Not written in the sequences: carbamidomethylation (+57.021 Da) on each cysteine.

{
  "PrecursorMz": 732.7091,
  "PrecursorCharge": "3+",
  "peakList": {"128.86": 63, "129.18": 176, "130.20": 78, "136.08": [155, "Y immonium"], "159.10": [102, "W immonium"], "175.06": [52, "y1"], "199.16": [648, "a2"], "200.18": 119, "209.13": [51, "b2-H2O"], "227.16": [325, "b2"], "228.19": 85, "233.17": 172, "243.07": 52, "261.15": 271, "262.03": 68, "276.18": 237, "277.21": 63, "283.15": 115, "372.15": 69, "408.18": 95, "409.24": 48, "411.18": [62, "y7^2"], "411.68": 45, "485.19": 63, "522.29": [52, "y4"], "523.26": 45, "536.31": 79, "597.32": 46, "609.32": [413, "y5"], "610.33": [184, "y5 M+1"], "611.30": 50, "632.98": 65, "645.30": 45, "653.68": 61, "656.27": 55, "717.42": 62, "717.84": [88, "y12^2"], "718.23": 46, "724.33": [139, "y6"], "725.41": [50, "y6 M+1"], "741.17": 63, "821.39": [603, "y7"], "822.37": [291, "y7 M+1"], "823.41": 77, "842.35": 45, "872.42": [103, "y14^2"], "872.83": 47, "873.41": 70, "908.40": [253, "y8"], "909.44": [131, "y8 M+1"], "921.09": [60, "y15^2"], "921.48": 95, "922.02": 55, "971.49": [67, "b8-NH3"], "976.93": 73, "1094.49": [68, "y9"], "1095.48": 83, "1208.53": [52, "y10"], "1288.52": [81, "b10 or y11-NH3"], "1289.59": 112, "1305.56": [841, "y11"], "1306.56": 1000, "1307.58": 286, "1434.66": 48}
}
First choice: LIEPYFKPNWSPDSFLSR
Match confidence: firm, 99%
Modifications: none; Elemental formula: C105H150N24O28; Monoisotopic mass: 2195.1051 Da; Error: +0.2 ppm; Intensity explained: 52%; Backbone bonds with an ion: 13 of 17; Taxon: Trichodesmium erythraeum; Neutral mass: 2195.105 Da; Stretches of unproven order: Y5-F6, F15-S17

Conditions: This sample is of Trichodesmium erythraeum IMS101 origin. Conditions of this sample: strain: IMS101. Proteins were subjected to digestion with trypsin. MS used: Orbitrap Fusion. Fragment masses are of low resolution, good to about 0.5 m/z.